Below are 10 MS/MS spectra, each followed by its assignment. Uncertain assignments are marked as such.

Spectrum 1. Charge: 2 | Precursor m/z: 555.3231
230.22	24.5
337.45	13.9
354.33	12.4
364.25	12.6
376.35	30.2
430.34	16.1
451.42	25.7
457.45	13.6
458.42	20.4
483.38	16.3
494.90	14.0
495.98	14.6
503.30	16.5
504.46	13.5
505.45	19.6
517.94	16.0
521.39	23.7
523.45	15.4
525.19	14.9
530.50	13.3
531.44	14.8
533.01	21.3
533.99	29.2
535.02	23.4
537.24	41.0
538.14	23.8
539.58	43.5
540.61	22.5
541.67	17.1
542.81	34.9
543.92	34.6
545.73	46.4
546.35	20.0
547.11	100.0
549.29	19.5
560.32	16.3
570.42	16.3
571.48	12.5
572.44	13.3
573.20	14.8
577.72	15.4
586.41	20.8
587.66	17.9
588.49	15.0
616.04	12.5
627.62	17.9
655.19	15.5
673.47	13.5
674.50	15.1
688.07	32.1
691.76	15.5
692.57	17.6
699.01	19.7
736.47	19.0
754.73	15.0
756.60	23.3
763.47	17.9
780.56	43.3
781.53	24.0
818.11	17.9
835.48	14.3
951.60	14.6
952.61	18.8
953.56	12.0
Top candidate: no confident match

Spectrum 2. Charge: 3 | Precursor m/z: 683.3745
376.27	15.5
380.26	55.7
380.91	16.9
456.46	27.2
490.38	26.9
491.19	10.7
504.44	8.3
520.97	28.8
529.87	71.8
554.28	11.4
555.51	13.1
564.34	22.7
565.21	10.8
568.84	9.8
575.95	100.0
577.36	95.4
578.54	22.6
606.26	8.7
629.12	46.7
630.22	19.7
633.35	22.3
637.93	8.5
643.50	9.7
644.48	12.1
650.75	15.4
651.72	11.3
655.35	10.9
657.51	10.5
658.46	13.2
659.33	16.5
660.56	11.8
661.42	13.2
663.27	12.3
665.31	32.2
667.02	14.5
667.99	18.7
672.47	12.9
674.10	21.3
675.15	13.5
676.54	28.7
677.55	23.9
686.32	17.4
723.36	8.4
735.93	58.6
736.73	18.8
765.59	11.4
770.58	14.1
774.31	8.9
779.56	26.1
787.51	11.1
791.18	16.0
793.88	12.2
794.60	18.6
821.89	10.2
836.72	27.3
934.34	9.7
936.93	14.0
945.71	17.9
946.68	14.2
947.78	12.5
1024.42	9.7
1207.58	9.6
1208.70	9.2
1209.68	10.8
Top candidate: unidentified

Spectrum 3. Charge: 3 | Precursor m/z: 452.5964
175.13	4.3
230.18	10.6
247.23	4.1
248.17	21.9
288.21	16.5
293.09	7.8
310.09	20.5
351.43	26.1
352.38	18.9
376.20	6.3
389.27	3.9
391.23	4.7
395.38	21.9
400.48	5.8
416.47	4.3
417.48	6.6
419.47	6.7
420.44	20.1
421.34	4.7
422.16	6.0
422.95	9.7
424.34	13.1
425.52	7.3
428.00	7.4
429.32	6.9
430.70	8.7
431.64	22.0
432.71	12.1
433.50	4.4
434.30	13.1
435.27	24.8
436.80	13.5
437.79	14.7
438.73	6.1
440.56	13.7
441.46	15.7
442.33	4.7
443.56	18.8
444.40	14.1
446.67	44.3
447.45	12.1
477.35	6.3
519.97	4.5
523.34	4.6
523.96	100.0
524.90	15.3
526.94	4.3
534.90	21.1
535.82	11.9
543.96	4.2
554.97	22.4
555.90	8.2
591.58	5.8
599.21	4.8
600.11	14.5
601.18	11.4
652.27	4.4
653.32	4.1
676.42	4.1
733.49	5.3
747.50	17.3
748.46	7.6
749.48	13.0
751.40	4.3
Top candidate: unidentified

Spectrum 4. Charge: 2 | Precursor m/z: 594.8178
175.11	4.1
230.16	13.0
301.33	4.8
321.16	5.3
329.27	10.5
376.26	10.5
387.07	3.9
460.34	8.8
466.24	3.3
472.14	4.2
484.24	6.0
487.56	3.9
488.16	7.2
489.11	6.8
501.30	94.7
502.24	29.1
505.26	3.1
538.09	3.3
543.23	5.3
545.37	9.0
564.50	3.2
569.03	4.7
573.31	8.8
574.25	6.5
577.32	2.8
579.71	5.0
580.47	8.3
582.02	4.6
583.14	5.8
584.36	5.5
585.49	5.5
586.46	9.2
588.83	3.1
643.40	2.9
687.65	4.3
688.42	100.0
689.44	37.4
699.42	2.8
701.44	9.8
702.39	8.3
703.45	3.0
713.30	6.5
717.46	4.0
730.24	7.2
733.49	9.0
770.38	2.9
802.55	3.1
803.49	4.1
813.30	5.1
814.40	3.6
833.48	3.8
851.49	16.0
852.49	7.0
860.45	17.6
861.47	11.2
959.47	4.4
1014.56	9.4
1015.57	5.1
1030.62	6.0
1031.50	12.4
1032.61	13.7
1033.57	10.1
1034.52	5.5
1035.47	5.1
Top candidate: (tmt)-VMLDYYR
Assignment confidence: fair, 70%
Fragment assignments: 175.11 [y(1)+], 501.30 [y(3)+], 860.45 [y(6)+], 329.27 [b(1)+], 460.34 [b(2)+], 573.31 [b(3)+], 688.42 [b(4)+], 851.49 [b(5)+], 1014.56 [b(6)+], 321.16 [y(2)-NH3+], 484.24 [y(3)-NH3+], 833.48 [b(5)-H2O+], 301.33 [a(1)+], 545.37 [a(3)+], 502.24 [y(3)+ iso1], 689.44 [b(4)+ iso1], 852.49 [b(5)+ iso1], 861.47 [y(6)+ iso1], 1015.57 [b(6)+ iso1]

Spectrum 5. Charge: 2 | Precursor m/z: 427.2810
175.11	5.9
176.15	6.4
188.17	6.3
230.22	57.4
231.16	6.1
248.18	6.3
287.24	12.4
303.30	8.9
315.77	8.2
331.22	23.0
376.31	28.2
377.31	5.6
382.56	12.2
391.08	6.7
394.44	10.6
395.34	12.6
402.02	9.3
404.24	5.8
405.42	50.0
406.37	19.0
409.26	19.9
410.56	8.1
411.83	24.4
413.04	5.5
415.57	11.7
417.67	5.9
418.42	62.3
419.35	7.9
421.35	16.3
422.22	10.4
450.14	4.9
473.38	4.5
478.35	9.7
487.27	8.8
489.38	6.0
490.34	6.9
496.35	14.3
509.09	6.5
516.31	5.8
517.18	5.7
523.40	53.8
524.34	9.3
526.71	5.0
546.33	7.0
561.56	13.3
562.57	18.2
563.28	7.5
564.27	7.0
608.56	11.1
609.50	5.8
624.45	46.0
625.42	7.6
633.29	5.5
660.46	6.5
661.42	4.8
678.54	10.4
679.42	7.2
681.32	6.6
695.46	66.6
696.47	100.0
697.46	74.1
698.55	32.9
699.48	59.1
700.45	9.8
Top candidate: not identified

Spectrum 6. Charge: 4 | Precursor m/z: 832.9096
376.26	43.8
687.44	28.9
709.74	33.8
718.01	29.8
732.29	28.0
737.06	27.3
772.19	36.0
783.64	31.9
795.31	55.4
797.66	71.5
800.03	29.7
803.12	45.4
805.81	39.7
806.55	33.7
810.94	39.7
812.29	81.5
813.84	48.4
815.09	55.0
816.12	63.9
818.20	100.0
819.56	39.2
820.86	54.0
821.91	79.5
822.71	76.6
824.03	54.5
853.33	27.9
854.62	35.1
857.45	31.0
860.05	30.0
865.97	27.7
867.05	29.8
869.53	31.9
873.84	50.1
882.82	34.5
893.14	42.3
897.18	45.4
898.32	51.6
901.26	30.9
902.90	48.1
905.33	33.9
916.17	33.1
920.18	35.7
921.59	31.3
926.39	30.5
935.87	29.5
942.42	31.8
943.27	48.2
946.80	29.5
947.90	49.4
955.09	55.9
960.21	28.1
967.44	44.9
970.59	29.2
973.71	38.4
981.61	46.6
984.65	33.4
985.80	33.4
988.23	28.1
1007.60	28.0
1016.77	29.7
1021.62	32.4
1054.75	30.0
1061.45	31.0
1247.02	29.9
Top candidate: unknown

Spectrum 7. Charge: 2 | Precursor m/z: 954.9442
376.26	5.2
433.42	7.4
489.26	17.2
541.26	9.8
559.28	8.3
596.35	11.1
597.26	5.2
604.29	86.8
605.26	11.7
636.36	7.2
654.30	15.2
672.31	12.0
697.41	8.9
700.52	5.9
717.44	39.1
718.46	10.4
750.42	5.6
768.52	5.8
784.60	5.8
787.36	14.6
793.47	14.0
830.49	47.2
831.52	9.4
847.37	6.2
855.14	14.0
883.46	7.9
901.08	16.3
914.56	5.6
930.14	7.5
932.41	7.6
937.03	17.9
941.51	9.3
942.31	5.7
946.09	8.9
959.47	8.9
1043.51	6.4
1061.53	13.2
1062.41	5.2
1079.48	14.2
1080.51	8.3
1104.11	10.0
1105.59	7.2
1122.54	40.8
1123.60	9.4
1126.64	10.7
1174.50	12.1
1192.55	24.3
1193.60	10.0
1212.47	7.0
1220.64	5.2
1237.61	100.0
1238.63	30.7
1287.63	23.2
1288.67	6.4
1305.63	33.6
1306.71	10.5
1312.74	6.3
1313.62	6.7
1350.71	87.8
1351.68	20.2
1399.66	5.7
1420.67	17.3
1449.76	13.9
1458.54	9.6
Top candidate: unassigned

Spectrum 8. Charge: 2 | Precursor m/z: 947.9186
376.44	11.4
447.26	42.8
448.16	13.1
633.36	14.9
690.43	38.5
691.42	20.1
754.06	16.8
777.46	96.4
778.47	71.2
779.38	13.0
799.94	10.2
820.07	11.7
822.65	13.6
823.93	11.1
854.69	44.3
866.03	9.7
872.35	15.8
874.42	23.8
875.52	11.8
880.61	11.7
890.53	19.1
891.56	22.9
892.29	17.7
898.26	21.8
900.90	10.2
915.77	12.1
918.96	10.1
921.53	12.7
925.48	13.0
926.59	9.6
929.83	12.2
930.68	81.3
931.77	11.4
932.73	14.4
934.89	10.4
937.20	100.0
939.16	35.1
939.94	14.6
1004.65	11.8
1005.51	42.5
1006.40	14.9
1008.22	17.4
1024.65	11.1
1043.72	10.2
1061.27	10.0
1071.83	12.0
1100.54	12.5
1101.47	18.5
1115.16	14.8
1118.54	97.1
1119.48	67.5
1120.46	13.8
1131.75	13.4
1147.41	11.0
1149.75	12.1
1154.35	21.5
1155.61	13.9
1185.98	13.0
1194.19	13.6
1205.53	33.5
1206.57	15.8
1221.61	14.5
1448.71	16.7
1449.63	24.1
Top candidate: unassigned

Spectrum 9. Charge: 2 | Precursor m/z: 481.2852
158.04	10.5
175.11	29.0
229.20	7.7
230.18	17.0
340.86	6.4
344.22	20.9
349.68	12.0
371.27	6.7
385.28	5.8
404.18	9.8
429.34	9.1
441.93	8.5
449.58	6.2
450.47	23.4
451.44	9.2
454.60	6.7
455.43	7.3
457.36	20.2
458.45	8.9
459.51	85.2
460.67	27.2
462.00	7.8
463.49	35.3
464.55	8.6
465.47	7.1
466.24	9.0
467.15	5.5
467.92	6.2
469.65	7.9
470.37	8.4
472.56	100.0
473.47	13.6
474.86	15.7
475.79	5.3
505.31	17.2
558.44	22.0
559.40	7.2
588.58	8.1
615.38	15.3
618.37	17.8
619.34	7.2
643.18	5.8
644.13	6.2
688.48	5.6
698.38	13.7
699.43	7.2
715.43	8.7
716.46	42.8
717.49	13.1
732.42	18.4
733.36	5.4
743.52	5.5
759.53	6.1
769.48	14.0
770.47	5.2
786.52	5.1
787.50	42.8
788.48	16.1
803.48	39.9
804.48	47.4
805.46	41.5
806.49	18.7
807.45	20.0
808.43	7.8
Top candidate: (tmt)-NLTGTAR
Assignment confidence: good, 85%
Monoisotopic mass: 960.5555 Da; Intensity explained: 41%
Fragment assignments: 175.11 [y(1)+], 404.18 [y(4)+], 505.31 [y(5)+], 618.37 [y(6)+], 344.22 [b(1)+], 457.36 [b(2)+], 558.44 [b(3)+], 615.38 [b(4)+], 716.46 [b(5)+], 787.50 [b(6)+], 229.20 [y(2)-NH3+], 698.38 [b(5)-H2O+], 769.48 [b(6)-H2O+], 429.34 [a(2)+], 688.48 [a(5)+], 759.53 [a(6)+], 472.56 [precursor-H2O++], 559.40 [b(3)+ iso1], 619.34 [y(6)+ iso1], 717.49 [b(5)+ iso1], 788.48 [b(6)+ iso1]

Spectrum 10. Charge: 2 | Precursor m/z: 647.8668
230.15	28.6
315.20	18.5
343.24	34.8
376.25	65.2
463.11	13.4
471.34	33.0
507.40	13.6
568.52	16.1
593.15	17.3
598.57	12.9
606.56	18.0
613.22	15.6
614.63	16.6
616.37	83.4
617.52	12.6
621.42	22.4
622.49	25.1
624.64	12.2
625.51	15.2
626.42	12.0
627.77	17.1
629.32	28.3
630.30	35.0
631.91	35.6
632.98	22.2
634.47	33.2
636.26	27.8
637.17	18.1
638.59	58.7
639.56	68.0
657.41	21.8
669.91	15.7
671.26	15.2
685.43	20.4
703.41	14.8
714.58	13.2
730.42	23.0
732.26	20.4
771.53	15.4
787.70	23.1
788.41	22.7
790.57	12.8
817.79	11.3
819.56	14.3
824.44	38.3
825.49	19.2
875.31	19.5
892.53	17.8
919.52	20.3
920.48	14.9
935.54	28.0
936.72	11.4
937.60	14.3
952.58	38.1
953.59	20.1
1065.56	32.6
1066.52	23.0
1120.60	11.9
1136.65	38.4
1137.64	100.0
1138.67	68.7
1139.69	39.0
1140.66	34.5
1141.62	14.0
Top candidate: (tmt)-LQGEMMK(tmt)
Assignment confidence: tentative, 45%
Fragment assignments: 376.25 [y(1)+], 507.40 [y(2)+], 824.44 [y(5)+], 952.58 [y(6)+], 343.24 [b(1)+], 471.34 [b(2)+], 657.41 [b(4)+], 788.41 [b(5)+], 919.52 [b(6)+], 315.20 [a(1)+], 638.59 [precursor-H2O++], 825.49 [y(5)+ iso1], 920.48 [b(6)+ iso1], 953.59 [y(6)+ iso1]

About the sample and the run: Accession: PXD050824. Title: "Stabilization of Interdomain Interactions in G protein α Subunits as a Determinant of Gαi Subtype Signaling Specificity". Taxon: Homo sapiens. Proximity-labeling proteomics compared the interaction partners of the closely related G protein subunits Gαi1 and Gαi2 to explain why Gαi1 engages targets such as PDZ-RhoGEF more strongly. Labeled proteins were digested on bead, multiplexed with TMT 11-plex and fractionated, so each run mixes all conditions. Proteins were cut into peptides with trypsin. Fragment spectra were generated by CID and measured on Orbitrap Fusion. Expect fragment mass errors of up to 0.5 m/z.